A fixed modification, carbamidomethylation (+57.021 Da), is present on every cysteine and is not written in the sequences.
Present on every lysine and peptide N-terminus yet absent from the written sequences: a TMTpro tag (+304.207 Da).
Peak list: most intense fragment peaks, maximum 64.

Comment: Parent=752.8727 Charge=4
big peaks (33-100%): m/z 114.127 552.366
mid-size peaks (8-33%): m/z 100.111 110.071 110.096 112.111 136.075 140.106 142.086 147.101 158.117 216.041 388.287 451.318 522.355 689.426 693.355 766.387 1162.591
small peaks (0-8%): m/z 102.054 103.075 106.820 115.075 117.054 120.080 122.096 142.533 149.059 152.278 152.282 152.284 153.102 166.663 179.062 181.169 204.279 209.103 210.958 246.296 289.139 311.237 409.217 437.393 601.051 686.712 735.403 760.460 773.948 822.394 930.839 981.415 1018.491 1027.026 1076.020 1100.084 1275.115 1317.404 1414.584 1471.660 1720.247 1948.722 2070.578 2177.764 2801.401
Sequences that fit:
1. AMADELS[+79.9663]EKQVY[+79.9663]DAHTK - fairly confident
PTMs: phosphorylation on S7 and phosphorylation on Y12 | Elemental formula: C106[13C]21H207N25[15N]6O45P2S | Monoisotopic mass: 3007.4585 Da | Mass error: +1.1 ppm | Intensity explained: 26% | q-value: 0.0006 | Protein: Caveolin-1 (CAV1, Q03135) | Position in protein: 31-47 | Protein's organism: Homo sapiens | Measured neutral mass: 3007.462 Da
Assigned peaks:
imm. E 102.054
imm. H 110.071
imm. Y 136.075
imm. Y(ph) 216.041
y1 451.318
y2 552.366
y3 689.426
b4 693.355
y4 760.460
b5 822.394
b13-H3PO4^2 1076.020

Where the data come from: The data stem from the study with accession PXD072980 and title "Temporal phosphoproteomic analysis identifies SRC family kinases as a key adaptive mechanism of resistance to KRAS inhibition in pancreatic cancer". The sample was prepared from Homo sapiens. Conditions of this sample: strain: SW1990; material: pancreatic cancer cells. The digestion used trypsin. The fragmentation method was HCD, and the measurements were made on Orbitrap Exploris 480.